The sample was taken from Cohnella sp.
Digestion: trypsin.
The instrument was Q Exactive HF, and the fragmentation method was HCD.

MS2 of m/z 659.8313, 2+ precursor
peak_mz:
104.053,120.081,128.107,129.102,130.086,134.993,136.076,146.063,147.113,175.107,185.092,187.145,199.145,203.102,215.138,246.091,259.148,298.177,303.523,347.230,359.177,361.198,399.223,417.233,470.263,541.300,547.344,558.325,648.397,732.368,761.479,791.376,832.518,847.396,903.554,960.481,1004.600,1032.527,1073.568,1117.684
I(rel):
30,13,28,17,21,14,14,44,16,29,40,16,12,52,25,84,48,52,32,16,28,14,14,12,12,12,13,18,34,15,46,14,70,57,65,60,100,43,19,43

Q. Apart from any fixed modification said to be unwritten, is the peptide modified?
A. No, there is none to report.

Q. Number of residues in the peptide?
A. Its length is 10 residues.

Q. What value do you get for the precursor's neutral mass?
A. The calculation (m/z − 1.00728) × 2 returns 1317.648 Da.

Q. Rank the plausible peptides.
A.
* MNIIDELEWR - 0.99

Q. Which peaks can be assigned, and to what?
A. imm. M at 104.053, b2 at 246.091, b3 at 359.177, y2 at 361.198, y5 at 732.368, y6 at 847.396, y7 at 960.481, y8 at 1073.568
Another precursor seems to contribute: TTLTAAITTVLSK [z=2] - y1 at 147.113, b2 at 203.102, y3 at 347.230, b4 at 417.233, y5 at 547.344, y6 at 648.397, y7 at 761.479, y8 at 832.518, y9 at 903.554, y10 at 1004.600, y11 at 1117.684